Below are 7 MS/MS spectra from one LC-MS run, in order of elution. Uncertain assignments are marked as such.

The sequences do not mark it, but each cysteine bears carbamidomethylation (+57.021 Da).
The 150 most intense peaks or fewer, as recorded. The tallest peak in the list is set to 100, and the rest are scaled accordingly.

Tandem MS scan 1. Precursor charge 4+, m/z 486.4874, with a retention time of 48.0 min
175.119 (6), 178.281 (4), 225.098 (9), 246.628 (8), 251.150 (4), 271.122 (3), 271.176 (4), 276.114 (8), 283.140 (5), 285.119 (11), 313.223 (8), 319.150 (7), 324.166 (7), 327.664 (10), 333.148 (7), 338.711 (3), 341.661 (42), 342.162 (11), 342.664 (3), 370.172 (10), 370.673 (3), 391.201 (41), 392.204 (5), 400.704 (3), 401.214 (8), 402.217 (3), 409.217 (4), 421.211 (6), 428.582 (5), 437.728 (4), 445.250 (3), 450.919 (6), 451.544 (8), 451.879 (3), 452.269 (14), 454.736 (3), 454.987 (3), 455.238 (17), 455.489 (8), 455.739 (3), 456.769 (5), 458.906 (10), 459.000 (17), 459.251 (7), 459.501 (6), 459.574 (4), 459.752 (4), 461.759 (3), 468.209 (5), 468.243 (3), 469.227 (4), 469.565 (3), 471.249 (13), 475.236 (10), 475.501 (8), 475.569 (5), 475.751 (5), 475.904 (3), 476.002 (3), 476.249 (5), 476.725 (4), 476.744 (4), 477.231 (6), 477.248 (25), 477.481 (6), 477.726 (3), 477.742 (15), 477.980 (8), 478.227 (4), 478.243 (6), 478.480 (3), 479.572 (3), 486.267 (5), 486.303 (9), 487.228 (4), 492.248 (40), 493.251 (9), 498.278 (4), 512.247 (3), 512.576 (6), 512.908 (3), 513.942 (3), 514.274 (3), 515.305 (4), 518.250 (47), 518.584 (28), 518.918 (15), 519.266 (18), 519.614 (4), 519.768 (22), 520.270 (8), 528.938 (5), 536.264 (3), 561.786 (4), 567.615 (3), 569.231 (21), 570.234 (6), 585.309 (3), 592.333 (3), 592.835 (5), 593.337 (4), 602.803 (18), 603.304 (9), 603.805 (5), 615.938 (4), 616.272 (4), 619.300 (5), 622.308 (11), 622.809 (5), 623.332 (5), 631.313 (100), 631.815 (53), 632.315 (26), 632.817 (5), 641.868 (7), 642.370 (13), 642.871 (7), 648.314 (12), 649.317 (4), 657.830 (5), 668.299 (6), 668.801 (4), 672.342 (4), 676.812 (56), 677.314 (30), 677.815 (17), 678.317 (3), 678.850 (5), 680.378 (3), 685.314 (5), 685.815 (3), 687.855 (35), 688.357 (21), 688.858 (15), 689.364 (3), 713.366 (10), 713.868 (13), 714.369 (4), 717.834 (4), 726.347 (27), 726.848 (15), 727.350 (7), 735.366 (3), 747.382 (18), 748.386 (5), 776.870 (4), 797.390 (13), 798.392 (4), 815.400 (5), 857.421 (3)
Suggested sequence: SHESQLGNRIDDVTPM[+15.9949]K
Estimated probability: 0.99
Mods: oxidation on M16; Species: Mus musculus; Residues whose order the peaks leave open: S1-H2, E3-Q5, N8-I10, P15-K17
Ions assigned: b2 = 225.10, y4^2 = 246.63, b5-18^2 = 276.11, b5^2 = 285.12, b6-17^2 = 333.15, b6^2 = 341.66, b6^2+i = 342.16, b6^2+2i = 342.66, b7^2 = 370.17, b7^2+i = 370.67, y3 = 391.20, y3+i = 392.20, y11^3 = 421.21, b12^3 = 451.54, b12^3+i = 451.88, y12^3 = 458.91, y4 = 492.25, y4+i = 493.25, b14^3 = 518.25, b14^3+i = 518.58, b14^3+2i = 518.92, b10^2 = 561.79, b5 = 569.23, b5+i = 570.23, y10^2 = 602.80, y10^2+i = 603.30, y10^2+2i = 603.81, b11^2 = 619.30, y11-18^2 = 622.31, y11-18^2+i = 622.81, y11^2 = 631.31, y11^2+i = 631.82, y11^2+2i = 632.32, y11^2+3i = 632.82, parent^3 = 648.31, b12-17^2 = 668.30, b12-17^2+i = 668.80, b12^2 = 676.81, b12^2+i = 677.31, b12^2+2i = 677.82, b12^2+3i = 678.32, y12-18^2 = 678.85, y12^2 = 687.86, y12^2+i = 688.36, y12^2+2i = 688.86, y12^2+3i = 689.36, b13-17^2 = 717.83, b13^2 = 726.35, b13^2+i = 726.85, b13^2+2i = 727.35, b14^2 = 776.87

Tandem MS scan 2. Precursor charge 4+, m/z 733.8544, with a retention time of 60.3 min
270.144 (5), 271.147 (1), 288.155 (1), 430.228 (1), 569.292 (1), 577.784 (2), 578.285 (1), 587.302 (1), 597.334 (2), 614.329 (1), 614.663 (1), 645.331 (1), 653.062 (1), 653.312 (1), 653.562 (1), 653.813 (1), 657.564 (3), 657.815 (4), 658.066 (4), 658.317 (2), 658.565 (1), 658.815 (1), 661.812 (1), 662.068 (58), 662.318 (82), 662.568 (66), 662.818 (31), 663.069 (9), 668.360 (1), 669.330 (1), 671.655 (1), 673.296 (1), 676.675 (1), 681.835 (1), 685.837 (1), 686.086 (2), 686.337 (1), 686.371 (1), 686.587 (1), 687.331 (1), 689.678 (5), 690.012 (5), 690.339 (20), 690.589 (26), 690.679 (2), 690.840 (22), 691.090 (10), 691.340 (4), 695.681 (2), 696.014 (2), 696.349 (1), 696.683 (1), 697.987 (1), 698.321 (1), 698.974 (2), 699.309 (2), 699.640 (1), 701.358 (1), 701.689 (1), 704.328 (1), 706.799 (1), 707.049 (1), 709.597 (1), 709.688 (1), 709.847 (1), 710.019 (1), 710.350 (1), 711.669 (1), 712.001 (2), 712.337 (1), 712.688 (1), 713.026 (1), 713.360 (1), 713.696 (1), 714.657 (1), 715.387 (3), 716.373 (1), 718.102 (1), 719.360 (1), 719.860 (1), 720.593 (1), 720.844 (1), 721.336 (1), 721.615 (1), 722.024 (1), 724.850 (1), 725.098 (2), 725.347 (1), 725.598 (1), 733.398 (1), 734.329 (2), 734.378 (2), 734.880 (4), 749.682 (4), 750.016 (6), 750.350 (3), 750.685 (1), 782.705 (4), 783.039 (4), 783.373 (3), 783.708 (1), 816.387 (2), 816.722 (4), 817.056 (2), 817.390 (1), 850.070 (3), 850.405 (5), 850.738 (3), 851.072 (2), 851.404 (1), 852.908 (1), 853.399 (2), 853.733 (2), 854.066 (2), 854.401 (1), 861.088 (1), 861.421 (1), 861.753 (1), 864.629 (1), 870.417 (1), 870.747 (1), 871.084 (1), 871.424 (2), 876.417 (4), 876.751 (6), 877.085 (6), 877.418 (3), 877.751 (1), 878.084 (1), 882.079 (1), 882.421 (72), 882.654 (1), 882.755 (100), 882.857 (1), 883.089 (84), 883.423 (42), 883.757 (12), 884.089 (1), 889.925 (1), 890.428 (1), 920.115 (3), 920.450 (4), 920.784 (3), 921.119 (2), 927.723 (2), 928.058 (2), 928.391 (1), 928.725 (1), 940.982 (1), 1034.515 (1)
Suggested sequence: SSLPTTVNGYHASGTPAHPPETAHM[+15.9949]SLR
Estimated probability: 0.90
Mods: oxidation on M25; Species: Mus musculus; Residues whose order the peaks leave open: G9-A12, S13-P16, A17-H18, P19-M25, S26-R28
Ions assigned: b3-18 = 270.14, b3-18+i = 271.15, b3 = 288.16, b6-18 = 569.29, y10^2 = 577.78, y10^2+i = 578.29, b6 = 587.30, y25^4 = 662.07, y25^4+i = 662.32, y25^4+2i = 662.57, y25^4+3i = 662.82, b7-18 = 668.36, y12^2 = 681.84, b7 = 686.37, y26^4 = 690.34, y26^4+i = 690.59, y26^4+2i = 690.84, y26^4+3i = 691.09, y20^3 = 711.67, y21^3 = 749.68, y21^3+i = 750.02, y21^3+2i = 750.35, y21^3+3i = 750.69, y22^3 = 782.71, y22^3+i = 783.04, y22^3+2i = 783.37, y22^3+3i = 783.71, y23^3 = 816.39, y23^3+i = 816.72, y23^3+2i = 817.06, y23^3+3i = 817.39, y24^3 = 850.07, y24^3+i = 850.41, y24^3+2i = 850.74, y24^3+3i = 851.07, y16^2 = 852.91, b25^3 = 853.40, b25^3+i = 853.73, b25^3+2i = 854.07, b25^3+3i = 854.40, b18^2 = 889.93, b18^2+i = 890.43

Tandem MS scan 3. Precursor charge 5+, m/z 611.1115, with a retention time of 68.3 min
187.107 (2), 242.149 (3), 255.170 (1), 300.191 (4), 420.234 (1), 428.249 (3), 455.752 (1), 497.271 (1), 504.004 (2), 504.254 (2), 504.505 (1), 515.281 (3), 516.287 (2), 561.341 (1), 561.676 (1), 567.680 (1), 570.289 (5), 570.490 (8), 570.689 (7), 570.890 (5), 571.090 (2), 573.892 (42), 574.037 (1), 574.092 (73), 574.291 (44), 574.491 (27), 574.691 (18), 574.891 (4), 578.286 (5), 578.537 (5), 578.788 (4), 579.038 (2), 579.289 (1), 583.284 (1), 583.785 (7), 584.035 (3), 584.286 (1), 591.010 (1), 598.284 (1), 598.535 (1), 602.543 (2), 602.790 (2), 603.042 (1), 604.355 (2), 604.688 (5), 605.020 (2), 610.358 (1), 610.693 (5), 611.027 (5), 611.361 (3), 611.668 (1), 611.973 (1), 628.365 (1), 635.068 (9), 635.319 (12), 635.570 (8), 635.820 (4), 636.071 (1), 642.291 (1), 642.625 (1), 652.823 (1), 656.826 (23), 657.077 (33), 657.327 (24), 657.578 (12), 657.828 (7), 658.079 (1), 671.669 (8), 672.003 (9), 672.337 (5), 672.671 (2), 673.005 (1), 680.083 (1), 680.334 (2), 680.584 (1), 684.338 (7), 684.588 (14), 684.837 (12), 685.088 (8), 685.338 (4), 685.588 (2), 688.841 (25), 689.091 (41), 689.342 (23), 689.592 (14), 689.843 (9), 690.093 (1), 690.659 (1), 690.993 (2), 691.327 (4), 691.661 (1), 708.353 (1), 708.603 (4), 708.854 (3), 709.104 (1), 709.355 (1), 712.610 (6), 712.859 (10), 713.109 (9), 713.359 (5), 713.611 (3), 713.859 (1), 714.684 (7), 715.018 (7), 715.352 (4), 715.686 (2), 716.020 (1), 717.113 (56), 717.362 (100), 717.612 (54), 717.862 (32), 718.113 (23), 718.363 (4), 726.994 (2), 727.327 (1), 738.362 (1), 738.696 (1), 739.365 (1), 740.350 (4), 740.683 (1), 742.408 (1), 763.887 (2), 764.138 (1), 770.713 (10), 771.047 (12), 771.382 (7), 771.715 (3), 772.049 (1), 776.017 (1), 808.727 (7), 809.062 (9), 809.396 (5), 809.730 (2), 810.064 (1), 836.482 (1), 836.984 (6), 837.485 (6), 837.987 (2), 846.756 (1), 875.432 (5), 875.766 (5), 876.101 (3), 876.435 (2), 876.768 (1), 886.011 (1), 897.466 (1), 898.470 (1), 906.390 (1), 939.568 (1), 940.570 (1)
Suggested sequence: SVLQSINPAEPHRECPNPKPDEAPLQK
Estimated probability: 0.90
Mods: only the fixed ones; Species: Mus musculus; Residues whose order the peaks leave open: S1-V2, P11-K19, P20-K27
Ions assigned: b2 = 187.11, b3 = 300.19, b4 = 428.25, b5-18 = 497.27, b5 = 515.28, b5+i = 516.29, y25^5 = 573.89, y25^5+i = 574.09, y25^5+2i = 574.29, y25^5+3i = 574.49, b6 = 628.37, y17^3 = 671.67, y17^3+i = 672.00, y17^3+2i = 672.34, y17^3+3i = 672.67, y18^3 = 714.68, y18^3+i = 715.02, y18^3+2i = 715.35, y18^3+3i = 715.69, y19^3 = 738.36, y19^3+i = 738.70, b7 = 742.41, y20^3 = 770.71, y20^3+i = 771.05, y20^3+2i = 771.38, y20^3+3i = 771.72, y21^3 = 808.73, y21^3+i = 809.06, y21^3+2i = 809.40, y21^3+3i = 809.73, y23^3 = 875.43, y23^3+i = 875.77, y23^3+2i = 876.10, y23^3+3i = 876.44, y8 = 897.47, y8+i = 898.47

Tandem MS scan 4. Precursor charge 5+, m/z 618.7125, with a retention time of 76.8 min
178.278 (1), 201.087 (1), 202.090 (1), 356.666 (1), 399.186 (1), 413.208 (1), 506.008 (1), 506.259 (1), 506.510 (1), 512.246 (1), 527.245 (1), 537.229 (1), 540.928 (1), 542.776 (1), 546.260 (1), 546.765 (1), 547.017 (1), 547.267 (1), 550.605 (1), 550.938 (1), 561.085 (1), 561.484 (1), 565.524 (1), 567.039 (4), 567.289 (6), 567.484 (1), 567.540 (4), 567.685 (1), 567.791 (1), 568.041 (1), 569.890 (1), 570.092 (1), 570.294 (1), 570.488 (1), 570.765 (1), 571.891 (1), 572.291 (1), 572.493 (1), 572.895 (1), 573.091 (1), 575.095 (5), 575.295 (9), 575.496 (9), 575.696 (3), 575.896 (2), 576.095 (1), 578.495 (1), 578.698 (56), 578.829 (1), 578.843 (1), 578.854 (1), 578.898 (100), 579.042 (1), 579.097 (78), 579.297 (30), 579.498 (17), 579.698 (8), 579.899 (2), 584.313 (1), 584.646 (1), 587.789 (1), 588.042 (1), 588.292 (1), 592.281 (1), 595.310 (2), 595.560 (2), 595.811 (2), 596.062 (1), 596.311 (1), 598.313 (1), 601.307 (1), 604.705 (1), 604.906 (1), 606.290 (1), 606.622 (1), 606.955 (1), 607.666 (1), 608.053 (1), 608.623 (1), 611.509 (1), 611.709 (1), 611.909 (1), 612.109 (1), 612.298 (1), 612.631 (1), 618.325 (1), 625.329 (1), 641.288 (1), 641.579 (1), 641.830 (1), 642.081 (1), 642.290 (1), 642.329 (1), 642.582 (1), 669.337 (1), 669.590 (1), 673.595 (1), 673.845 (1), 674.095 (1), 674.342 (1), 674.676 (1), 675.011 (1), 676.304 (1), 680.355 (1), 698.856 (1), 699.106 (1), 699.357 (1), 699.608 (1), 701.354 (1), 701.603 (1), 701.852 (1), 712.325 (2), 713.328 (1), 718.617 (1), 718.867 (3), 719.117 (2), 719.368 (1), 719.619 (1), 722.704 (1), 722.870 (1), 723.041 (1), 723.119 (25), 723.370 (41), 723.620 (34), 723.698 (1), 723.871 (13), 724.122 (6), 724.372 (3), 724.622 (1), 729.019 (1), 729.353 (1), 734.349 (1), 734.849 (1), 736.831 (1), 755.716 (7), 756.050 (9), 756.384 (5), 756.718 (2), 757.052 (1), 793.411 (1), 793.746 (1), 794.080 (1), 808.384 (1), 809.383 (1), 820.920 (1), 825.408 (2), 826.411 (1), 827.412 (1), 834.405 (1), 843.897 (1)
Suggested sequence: AEPTQNALPFPHSAGDRTQALSHASSAISK
Estimated probability: 0.60
Ions assigned: b2 = 201.09, b2+i = 202.09, b4 = 399.19, b5 = 527.25, y17^3 = 567.29, y28^5 = 578.70, b6 = 641.29, y20^3 = 674.34, y20^3+i = 674.68, y20^3+2i = 675.01, b7 = 712.33, b7+i = 713.33, y21^3 = 723.37, y21^3+i = 723.70, y22^3 = 755.72, y22^3+i = 756.05, y22^3+2i = 756.38, y22^3+3i = 756.72, y23^3 = 793.41, y23^3+i = 793.75, y23^3+2i = 794.08, b8-17 = 808.38, b8-17+i = 809.38, b8 = 825.41, b8+i = 826.41, b8+2i = 827.41

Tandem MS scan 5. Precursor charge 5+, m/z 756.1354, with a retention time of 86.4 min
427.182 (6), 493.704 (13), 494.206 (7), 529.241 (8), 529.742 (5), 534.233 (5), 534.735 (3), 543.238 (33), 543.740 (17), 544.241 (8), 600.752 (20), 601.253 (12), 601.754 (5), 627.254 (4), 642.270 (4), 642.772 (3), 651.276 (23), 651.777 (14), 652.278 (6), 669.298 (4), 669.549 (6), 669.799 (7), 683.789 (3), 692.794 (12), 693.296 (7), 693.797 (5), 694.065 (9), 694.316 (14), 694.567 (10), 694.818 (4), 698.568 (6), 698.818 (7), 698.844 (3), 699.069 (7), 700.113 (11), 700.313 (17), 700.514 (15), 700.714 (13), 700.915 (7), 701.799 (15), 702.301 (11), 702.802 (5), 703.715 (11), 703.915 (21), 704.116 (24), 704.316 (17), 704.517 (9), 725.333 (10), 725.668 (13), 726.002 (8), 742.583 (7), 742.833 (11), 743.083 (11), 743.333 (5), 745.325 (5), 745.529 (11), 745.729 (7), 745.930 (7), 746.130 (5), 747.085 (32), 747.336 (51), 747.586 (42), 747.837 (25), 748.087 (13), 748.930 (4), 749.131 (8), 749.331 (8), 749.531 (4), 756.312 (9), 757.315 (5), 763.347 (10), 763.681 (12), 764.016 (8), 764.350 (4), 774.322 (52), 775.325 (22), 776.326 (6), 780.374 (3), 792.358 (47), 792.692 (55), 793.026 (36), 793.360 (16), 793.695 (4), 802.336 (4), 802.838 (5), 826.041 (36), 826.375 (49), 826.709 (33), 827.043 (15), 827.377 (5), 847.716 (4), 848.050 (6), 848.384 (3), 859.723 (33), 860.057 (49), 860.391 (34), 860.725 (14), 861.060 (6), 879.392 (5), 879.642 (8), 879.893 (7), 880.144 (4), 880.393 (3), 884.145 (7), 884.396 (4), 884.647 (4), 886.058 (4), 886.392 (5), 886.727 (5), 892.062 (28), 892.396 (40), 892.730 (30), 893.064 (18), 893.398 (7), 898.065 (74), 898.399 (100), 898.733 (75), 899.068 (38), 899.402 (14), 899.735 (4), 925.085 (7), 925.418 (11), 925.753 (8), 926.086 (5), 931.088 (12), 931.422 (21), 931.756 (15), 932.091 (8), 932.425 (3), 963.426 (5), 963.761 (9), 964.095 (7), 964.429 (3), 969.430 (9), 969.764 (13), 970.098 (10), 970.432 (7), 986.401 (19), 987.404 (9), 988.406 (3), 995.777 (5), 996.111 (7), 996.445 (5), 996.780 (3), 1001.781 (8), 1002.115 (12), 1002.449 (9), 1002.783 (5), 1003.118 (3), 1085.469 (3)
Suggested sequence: M[+15.9949]PHSASFPDVDTTSNYHAQDYGSALSLQDHESPR
Estimated probability: 0.99
Mods: oxidation on M1; Species: Mus musculus; Residues whose order the peaks leave open: M1-S6, Y16-D20, G22-R34
Ions assigned: b8-18^2 = 427.18, b9^2 = 493.70, b9^2+i = 494.21, b10-18^2 = 534.23, b10-18^2+i = 534.74, b10^2 = 543.24, b10^2+i = 543.74, b10^2+2i = 544.24, b11^2 = 600.75, b11^2+i = 601.25, b11^2+2i = 601.75, b6 = 627.25, b12-18^2 = 642.27, b12-18^2+i = 642.77, b12^2 = 651.28, b12^2+i = 651.78, b12^2+2i = 652.28, b13-18^2 = 692.79, b13-18^2+i = 693.30, b13-18^2+2i = 693.80, y13^2 = 698.84, b13^2 = 701.80, b13^2+i = 702.30, b13^2+2i = 702.80, y19^3 = 725.33, y19^3+i = 725.67, y19^3+2i = 726.00, parent-64^5 = 743.33, y20^3 = 763.35, y20^3+i = 763.68, y20^3+2i = 764.02, y20^3+3i = 764.35, b7 = 774.32, b7+i = 775.33, b7+2i = 776.33, y14^2 = 780.37, y21^3 = 792.36, y21^3+i = 792.69, y21^3+2i = 793.03, y21^3+3i = 793.36, b15^2 = 802.34, b15^2+i = 802.84, y22^3 = 826.04, y22^3+i = 826.38, y22^3+2i = 826.71, y22^3+3i = 827.04, y23^3 = 859.72, y23^3+i = 860.06, y23^3+2i = 860.39, y23^3+3i = 860.73, y24^3 = 898.07, y24^3+i = 898.40, y24^3+2i = 898.73, y24^3+3i = 899.07, y25^3 = 931.09, y25^3+i = 931.42, y25^3+2i = 931.76, y25^3+3i = 932.09, y26^3 = 969.43, y26^3+i = 969.76, y26^3+2i = 970.10, y26^3+3i = 970.43, b9 = 986.40, b9+i = 987.40, b9+2i = 988.41, y27^3 = 1001.78, y27^3+i = 1002.12, y27^3+2i = 1002.45, y27^3+3i = 1002.78, b10 = 1085.47

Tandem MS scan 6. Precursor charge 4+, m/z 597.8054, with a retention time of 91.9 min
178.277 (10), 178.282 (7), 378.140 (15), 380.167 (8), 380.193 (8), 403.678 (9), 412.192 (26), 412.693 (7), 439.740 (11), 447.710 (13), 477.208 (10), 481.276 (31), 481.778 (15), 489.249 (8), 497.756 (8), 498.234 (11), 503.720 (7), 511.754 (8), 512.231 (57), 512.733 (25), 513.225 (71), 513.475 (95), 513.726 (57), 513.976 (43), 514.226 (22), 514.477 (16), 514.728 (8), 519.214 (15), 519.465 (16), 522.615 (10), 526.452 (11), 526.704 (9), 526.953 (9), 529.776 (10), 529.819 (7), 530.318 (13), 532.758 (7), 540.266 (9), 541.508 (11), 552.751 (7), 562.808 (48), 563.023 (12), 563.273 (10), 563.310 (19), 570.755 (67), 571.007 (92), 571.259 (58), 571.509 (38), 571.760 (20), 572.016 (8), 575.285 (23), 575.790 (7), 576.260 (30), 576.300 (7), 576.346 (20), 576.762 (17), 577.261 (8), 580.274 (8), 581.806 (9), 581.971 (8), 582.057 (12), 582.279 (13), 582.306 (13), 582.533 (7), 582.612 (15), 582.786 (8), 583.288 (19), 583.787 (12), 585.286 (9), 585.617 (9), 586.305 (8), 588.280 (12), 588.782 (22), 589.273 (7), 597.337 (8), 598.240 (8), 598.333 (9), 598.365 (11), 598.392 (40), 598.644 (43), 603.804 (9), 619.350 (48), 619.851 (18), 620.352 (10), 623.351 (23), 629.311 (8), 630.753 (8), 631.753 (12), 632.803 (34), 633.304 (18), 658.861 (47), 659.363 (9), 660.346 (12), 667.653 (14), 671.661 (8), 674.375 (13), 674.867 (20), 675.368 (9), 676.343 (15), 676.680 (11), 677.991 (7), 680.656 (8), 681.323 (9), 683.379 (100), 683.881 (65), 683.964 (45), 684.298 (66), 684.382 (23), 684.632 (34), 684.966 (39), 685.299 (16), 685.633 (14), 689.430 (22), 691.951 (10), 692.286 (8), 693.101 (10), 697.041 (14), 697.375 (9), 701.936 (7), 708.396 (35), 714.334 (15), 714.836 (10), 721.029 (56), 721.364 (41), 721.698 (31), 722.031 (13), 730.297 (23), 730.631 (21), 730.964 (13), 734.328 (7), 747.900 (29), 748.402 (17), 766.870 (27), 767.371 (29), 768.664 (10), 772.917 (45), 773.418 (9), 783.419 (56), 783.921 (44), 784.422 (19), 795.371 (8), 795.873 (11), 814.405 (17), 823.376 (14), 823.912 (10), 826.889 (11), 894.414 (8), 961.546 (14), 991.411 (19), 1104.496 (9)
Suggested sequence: NLREYM[+15.9949]AEQIYPQLPEHLK
Estimated probability: 0.99
Mods: oxidation on M6; Species: Mus musculus; Residues whose order the peaks leave open: N1-L2, R3-Y5, P12-Q13, P15-K19
Ions assigned: int. EHL = 380.19, b6-17^2 = 403.68, b6^2 = 412.19, b6^2+i = 412.69, b7^2 = 447.71, y8^2 = 481.28, y8^2+i = 481.78, b8-17^2 = 503.72, b8^2 = 512.23, b8^2+i = 512.73, y13^3 = 522.62, y9^2 = 562.81, y9^2+i = 563.31, b9^2 = 576.26, b9^2+i = 576.76, b9^2+2i = 577.26, parent-64^4 = 581.81, parent-64^4+i = 582.06, parent-64^4+2i = 582.31, y10^2 = 619.35, y10^2+i = 619.85, y10^2+2i = 620.35, y5 = 623.35, b10^2 = 632.80, b10^2+i = 633.30, y11-18^2 = 674.38, y11-17^2 = 674.87, y11-17^2+i = 675.37, b5 = 676.34, y11^2 = 683.38, y11^2+i = 683.88, y11^2+2i = 684.38, b11^2 = 714.33, b11^2+i = 714.84, y17^3 = 721.03, y17^3+i = 721.36, y17^3+2i = 721.70, y17^3+3i = 722.03, y12^2 = 747.90, y12^2+i = 748.40, y13^2 = 783.42, y13^2+i = 783.92, y13^2+2i = 784.42, b6 = 823.38, b13^2 = 826.89, b7 = 894.41, y8 = 961.55

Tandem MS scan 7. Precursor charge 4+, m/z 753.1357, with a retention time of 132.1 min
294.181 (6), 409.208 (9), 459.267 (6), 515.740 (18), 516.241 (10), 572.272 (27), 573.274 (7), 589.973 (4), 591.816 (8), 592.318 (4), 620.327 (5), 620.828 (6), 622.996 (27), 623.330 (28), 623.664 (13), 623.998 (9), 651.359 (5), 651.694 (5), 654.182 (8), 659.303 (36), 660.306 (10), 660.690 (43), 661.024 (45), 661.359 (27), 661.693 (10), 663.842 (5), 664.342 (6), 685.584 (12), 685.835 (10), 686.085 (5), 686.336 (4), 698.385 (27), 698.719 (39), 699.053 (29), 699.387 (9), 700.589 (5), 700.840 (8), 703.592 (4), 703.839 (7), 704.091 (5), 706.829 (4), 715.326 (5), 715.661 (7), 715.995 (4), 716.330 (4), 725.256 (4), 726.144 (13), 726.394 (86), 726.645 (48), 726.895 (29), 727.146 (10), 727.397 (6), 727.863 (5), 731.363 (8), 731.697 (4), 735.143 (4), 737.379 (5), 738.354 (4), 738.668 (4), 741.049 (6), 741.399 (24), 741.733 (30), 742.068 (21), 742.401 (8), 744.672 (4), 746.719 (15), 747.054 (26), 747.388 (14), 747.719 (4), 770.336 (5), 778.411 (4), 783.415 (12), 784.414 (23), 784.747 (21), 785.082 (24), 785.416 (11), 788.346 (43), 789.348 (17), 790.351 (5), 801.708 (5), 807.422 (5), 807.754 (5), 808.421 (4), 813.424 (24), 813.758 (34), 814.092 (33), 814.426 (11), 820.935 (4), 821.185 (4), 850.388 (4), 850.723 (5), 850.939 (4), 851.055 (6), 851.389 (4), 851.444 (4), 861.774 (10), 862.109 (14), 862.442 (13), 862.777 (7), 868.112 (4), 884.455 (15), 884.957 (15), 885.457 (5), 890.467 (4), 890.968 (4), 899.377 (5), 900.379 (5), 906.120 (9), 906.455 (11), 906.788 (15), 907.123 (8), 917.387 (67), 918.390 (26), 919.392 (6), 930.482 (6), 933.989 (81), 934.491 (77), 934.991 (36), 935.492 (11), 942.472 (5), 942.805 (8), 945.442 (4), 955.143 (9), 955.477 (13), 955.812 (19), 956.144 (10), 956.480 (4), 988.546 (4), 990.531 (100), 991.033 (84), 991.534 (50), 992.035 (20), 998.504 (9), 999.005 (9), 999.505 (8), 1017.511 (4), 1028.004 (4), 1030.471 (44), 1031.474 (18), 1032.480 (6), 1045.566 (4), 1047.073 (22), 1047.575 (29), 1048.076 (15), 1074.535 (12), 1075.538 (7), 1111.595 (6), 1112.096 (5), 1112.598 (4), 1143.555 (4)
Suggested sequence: IAEM[+15.9949]GKPVLGENNRLEVIIEESYDFK
Estimated probability: 0.99
Mods: oxidation on M4; Residues whose order the peaks leave open: I1-A2, E3-L9, G10-N13, R14-E16
Ions assigned: y2 = 294.18, y3 = 409.21, y8^2 = 515.74, y8^2+i = 516.24, y4 = 572.27, y4+i = 573.27, b16^3 = 589.97, b17^3 = 623.00, b17^3+i = 623.33, b17^3+2i = 623.66, b17^3+3i = 624.00, y5 = 659.30, y5+i = 660.31, b18^3 = 660.69, b18^3+i = 661.02, b18^3+2i = 661.36, b18^3+3i = 661.69, b19^3 = 698.39, b19^3+i = 698.72, b19^3+2i = 699.05, b19^3+3i = 699.39, b20^3 = 741.40, b20^3+i = 741.73, b20^3+2i = 742.07, b20^3+3i = 742.40, y6-18 = 770.34, b21^3 = 784.41, b21^3+i = 784.75, b21^3+2i = 785.08, b21^3+3i = 785.42, y6 = 788.35, y6+i = 789.35, y6+2i = 790.35, b22^3 = 813.42, b22^3+i = 813.76, b22^3+2i = 814.09, b22^3+3i = 814.43, y13^2 = 820.94, b16^2 = 884.46, b16^2+i = 884.96, b16^2+2i = 885.46, y7-18 = 899.38, y7-18+i = 900.38, b24^3 = 906.12, b24^3+i = 906.46, b24^3+2i = 906.79, b24^3+3i = 907.12, y7 = 917.39, y7+i = 918.39, y7+2i = 919.39, b17^2 = 933.99, b17^2+i = 934.49, b17^2+2i = 934.99, b17^2+3i = 935.49, y24^3 = 942.47, y24^3+i = 942.81, b25^3 = 955.14, b25^3+i = 955.48, b25^3+2i = 955.81, b25^3+3i = 956.14, b18^2 = 990.53, b18^2+i = 991.03, b18^2+2i = 991.53, b18^2+3i = 992.04, y17^2 = 1028.00, y8 = 1030.47, y8+i = 1031.47, y8+2i = 1032.48, b19^2 = 1047.07, b19^2+i = 1047.58, b19^2+2i = 1048.08, b20^2 = 1111.60, b20^2+i = 1112.10, b20^2+2i = 1112.60, y9 = 1143.56

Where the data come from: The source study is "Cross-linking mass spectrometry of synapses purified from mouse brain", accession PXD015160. The specimen is from Mus musculus. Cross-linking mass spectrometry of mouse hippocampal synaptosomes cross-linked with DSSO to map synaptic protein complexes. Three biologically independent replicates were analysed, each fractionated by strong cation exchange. Conditions of this sample: material: hippocampal synaptosomes; treatment: DSSO cross-linking. The peptides come from proteins digested with trypsin. Peptides were fragmented with CID and the spectra were recorded on LTQ Orbitrap.